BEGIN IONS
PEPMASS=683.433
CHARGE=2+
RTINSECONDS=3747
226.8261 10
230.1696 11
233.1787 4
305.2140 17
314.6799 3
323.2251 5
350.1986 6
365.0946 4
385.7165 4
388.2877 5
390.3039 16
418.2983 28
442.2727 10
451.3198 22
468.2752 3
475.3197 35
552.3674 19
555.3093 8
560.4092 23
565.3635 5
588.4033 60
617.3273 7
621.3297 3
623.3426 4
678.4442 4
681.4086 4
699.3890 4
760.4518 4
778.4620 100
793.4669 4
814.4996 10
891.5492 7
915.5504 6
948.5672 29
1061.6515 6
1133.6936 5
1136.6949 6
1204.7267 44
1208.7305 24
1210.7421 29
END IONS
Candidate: [TMTpro]-IGLPETK[TMTpro]
P(correct): 99%
Other candidates: none found
Calculated monoisotopic mass: 1364.8524 Da
Share of listed intensity explained: 64%
Bond coverage: 6 of 6
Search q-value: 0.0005
Observed mass: 1364.851 Da
Residues whose order the peaks leave open: none
Ions assigned:
  451.3198 y1 +K[TMTpro]
  552.3674 y2 +T
  681.4086 y3 +E
  778.4620 y4 +P
  891.5492 y5 +L
  948.5672 y6 +G
  418.2983 b1 +[TMTpro]-I
  475.3197 b2 +G
  588.4033 b3 +L
  814.4996 b5 +PE
  915.5504 b6 +T
  760.4518 y4-18
  390.3039 a1
  560.4092 a3
  305.2140 cleaved tag

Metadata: Cleaved with trypsin. The measurements were made on Orbitrap Fusion Lumos.